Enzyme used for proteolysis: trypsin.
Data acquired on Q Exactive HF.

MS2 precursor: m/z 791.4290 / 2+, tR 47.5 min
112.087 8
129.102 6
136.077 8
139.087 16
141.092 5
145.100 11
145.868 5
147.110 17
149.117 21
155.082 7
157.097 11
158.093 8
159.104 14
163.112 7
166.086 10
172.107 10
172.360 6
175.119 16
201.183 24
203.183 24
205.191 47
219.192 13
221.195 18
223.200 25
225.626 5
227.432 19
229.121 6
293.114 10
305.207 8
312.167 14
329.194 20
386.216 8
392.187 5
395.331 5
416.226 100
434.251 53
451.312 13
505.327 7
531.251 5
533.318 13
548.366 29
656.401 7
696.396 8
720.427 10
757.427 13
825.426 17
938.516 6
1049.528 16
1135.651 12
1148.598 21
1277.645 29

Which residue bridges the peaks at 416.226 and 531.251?
The gap amounts to 115.025; the matching residue is aspartate (D) at residue mass 115.027.

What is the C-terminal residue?
The residue is arginine (R).

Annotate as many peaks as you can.
175.119 (y1), 329.194 (y3), 416.226 (y4), 531.251 (y5), 757.427 (y7), 1049.528 (y9), 1148.598 (y10), 434.251 (b1), 533.318 (b2), 696.396 (b3), 825.426 (b4), 938.516 (b5), 158.093 (y1-NH3), 312.167 (y3-NH3), 505.327 (a2), 155.082 (internal-PG), 293.114 (internal-YE), 112.087 (immonium R-NH3), 136.077 (immonium Y)

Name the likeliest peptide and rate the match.
(+304.21)-EVYELLDSPGR
Confidence: 90%

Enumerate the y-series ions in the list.
y1, y3, y4, y5, y7, y9 and y10.

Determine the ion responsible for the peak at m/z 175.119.
Assignment for m/z 175.119: y1, i.e. the last residue (R), charge 1+.